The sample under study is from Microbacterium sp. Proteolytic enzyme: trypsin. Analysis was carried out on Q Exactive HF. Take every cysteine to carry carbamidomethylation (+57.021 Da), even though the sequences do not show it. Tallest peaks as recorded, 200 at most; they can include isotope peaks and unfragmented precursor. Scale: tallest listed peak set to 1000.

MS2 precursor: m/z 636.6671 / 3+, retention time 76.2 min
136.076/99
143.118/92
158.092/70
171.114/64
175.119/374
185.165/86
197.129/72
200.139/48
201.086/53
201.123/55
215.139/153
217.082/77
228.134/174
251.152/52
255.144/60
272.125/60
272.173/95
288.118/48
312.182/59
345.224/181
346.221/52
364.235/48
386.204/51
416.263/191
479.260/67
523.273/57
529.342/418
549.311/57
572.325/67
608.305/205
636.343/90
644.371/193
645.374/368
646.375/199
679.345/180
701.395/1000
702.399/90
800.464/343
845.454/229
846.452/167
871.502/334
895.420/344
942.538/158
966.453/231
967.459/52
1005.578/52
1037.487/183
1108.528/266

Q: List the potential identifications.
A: HLIDEATDAAAVGDLAGLR 0.99

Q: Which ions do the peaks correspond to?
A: 143.12 [int AV-CO], 158.09 [y1-NH3], 171.11 [int AV], 175.12 [y1], 201.09 [int EA], 217.08 [int TD], 228.13 [int AVG], 251.15 [b2], 272.13 [int VGD], 288.12 [int ATD], 345.22 [y3], 346.22 [b3-H2O], 364.24 [b3], 416.26 [y4], 479.26 [b4], 529.34 [y5], 608.31 [b5], 644.37 [y6], 679.35 [b6], 701.40 [y7], 702.40 [y7 isotope], 800.46 [y8], 871.50 [y9], 895.42 [b8], 942.54 [y10], 966.45 [b9], 967.46 [b9 isotope], 1037.49 [b10], 1108.53 [b11]

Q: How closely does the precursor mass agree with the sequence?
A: Error in ppm: +2.4 (calculated m/z 636.6656).